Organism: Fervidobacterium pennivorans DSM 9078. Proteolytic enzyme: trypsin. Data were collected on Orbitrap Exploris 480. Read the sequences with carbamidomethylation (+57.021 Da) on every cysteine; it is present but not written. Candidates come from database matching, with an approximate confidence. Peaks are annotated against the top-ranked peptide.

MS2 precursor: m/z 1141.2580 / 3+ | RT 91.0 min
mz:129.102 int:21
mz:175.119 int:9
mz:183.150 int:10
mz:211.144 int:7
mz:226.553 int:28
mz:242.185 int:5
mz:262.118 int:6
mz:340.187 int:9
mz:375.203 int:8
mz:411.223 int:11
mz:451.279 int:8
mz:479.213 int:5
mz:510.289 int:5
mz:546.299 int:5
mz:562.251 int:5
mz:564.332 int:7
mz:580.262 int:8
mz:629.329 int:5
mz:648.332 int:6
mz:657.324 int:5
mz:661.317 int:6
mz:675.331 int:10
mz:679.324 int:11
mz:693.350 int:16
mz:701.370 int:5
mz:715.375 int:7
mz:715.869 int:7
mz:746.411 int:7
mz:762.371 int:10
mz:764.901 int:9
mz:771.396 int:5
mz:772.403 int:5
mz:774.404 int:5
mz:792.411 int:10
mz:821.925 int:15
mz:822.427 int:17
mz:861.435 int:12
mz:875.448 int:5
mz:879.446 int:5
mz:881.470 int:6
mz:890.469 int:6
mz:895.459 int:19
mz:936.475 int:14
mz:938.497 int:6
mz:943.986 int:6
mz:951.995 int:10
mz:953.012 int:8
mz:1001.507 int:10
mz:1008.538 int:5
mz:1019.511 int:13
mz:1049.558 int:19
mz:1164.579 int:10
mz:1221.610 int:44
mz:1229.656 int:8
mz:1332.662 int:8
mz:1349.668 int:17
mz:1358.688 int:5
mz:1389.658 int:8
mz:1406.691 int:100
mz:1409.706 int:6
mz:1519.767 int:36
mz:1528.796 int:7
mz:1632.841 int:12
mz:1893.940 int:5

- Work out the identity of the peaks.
  y1 +R at 175.119 | y6 at 822.427 | y7 +N at 936.475 | y8 +I at 1049.558 | y9 +D at 1164.579 | y10 +G at 1221.610 | y11 +Q at 1349.668 | y11++ at 675.331 | y12 +G at 1406.691 | y13 +I at 1519.767 | y14 +L at 1632.841 | y16 +NF at 1893.940 | b2 +LK at 242.185 | b5 +NYE at 648.332 | b6 +N at 762.371 | b7 +K at 890.469 | b8 +E at 1019.511 | b10 +PI at 1229.656 | b11 +E at 1358.688 | b12++ +A at 715.375 | b13 +V at 1528.796 | b13++ at 764.901 | b14++ +N at 821.925 | b15++ +F at 895.459 | b16++ +L at 951.995 | b17++ +I at 1008.538 | y11-NH3 at 1332.662 | y12-NH3 at 1389.658 | y15-H2O++ at 881.470 | y16-H2O++ at 938.497 | b8-H2O at 1001.507 | int(PI-CO) at 183.150 | int(PI) at 211.144 | int(NF) at 262.118 | int(EPI) at 340.187 | int(NFL) at 375.203 | int(PIEA) at 411.223 | int(PIEAV) at 510.289

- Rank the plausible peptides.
  LKNYENKEPIEAVNFLIGQGDINEEIYLR - 0.99

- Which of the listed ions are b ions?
  b2, b5, b6, b7, b8, b10, b11, b12, b13, b14, b15, b16 and b17.